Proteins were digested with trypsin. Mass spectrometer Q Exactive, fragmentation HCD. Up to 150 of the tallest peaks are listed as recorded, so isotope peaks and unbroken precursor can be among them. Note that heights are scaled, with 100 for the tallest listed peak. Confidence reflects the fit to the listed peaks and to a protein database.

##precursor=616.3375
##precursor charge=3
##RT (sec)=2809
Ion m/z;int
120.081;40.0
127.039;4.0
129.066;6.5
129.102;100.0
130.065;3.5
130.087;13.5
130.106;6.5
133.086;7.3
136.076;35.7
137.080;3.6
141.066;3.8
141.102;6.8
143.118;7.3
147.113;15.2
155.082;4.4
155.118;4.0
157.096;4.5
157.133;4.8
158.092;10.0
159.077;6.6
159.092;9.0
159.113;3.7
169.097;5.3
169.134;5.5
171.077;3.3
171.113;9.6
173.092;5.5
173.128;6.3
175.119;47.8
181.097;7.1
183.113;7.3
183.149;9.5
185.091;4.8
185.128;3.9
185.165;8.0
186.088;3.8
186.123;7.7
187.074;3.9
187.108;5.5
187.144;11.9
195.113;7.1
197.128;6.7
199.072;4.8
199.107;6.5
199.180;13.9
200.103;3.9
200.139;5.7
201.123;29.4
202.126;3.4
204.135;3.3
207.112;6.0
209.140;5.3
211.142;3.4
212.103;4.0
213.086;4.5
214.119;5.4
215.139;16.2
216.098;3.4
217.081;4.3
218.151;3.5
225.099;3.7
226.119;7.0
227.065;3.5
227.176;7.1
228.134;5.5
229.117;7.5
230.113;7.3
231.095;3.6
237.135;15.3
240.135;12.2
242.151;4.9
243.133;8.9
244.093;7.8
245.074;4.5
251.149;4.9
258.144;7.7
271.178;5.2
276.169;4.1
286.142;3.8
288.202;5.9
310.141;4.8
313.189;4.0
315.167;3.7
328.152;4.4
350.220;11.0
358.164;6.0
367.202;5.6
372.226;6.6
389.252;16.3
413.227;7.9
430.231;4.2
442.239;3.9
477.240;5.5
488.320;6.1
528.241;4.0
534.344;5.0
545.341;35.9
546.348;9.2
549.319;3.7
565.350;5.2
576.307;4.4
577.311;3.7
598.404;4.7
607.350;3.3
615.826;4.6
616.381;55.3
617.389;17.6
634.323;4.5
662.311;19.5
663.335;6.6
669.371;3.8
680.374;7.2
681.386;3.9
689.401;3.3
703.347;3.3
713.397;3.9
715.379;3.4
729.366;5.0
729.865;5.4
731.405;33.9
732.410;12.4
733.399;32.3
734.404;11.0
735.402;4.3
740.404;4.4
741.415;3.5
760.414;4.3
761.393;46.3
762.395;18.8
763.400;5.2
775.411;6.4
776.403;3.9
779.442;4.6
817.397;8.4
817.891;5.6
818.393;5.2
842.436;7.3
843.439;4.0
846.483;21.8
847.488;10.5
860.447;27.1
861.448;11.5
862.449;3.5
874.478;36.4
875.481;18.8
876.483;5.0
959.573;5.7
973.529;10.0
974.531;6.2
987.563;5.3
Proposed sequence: VARDYGVLLEDAGVTLR
Confidence: near certain, 99%
Modified residues: none
Theoretical neutral mass: 1845.9949 Da
Precursor mass error: -2.3 ppm
Matched intensity: 41%
Bonds covered: 11 of 16
Explained peaks: 136.076 immonium Y; 137.080 immonium Y iso1; 143.118 a2+; 158.092 y1-NH3+; 171.113 b2+; 175.119 y1+; 186.123 y3-H2O++; 228.134 int. AGV; 240.135 int. GVT-H2O; 244.093 int. DAG; 258.144 int. GVT; 271.178 y2-NH3+; 288.202 y2+; 358.164 int. LED; 372.226 y3-NH3+; 389.252 y3+; 442.239 b4+; 488.320 y4+; 545.341 y5+; 546.348 y5+ iso1; 713.397 y7-H2O+; 731.405 y7+; 732.410 y7+ iso1; 733.399 a7+; 734.404 a7+ iso1; 735.402 a7+ iso2; 761.393 b7+; 762.395 b7+ iso1; 763.400 b7+ iso2; 842.436 y8-H2O+; 843.439 y8-H2O+ iso1; 846.483 a8+; 847.488 a8+ iso1; 860.447 y8+; 861.448 y8+ iso1; 862.449 y8+ iso2; 874.478 b8+; 875.481 b8+ iso1; 876.483 b8+ iso2; 959.573 a9+; 973.529 y9+; 974.531 y9+ iso1; 987.563 b9+